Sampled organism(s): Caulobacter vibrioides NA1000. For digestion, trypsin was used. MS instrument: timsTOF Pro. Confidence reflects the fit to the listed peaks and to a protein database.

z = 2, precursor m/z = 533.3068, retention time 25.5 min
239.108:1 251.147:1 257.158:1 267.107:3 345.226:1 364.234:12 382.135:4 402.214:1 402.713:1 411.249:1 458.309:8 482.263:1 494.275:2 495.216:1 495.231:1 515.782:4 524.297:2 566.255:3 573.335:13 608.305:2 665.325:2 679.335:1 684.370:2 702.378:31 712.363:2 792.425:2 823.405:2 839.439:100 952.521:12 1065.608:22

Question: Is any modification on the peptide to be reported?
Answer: Yes, record deamidation on Q4.

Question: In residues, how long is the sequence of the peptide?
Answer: It contains 9 residues.

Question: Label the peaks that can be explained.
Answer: 345.226 y3 | 458.309 y4 | 573.335 y5 | 702.378 y6 | 839.439 y7 | 952.521 y8 | 364.234 b3 | 608.305 b5 | 792.425 b7 | 257.158 y2-NH3 | 684.370 y6-H2O | 524.297 precursor-H2O 2+ | 1065.608 precursor | 267.107 HQ[Deamidated] internal | 382.135 HQ[Deamidated]D internal | 495.216 LHQ[Deamidated]D internal

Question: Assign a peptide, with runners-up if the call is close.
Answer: {"LLHQ[Deamidated]DLAVR": "very high, 99%"}

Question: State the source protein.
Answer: Small ribosomal subunit protein uS3 (rpsC, B8H4E0), residues 32 to 40.

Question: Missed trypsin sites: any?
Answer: No missed cleavages.